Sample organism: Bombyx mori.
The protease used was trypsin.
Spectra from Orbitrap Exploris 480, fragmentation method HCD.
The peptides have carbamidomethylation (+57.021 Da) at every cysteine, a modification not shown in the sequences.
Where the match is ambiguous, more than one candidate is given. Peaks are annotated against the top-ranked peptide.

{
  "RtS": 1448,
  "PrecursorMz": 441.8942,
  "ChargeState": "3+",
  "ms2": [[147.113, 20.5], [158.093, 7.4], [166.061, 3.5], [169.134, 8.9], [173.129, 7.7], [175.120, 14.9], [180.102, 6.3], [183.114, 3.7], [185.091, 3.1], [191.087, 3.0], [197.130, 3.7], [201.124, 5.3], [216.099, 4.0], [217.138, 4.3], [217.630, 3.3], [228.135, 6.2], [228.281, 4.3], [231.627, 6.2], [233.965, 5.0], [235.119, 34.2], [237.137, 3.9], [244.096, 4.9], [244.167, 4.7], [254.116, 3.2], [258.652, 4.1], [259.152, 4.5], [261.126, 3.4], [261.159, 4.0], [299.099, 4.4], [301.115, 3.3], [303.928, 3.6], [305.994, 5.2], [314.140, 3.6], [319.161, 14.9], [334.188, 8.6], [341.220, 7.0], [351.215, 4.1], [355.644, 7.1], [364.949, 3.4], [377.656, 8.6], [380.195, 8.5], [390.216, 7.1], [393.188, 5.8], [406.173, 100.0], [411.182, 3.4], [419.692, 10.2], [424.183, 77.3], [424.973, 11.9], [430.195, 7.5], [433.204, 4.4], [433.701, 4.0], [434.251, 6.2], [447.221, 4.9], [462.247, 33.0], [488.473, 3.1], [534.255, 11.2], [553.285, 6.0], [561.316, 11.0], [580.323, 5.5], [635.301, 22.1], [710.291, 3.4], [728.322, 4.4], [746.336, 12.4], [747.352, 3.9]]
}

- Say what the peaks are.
  y1 (147.113), b4²⁺ (231.627), b2 (235.119), QGD internal (301.115), y3 (319.161), b3 (334.188), y4-NH3 (430.195), a4 (434.251), y4 (447.221), b4 (462.247), y5 (534.255), b5 (561.316), y6 (635.301), y7-NH3 (746.336)

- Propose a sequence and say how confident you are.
  #1 PHVQVQTSQGDK | 99%

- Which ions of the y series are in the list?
  y1, y3, y4, y5 and y6.

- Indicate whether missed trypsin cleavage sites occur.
  Missed cleavages: none.

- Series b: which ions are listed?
  b2, b3, b4 and b5.

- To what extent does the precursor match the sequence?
  The theoretical value, m/z 441.8932, yields a relative error of +2.2 ppm.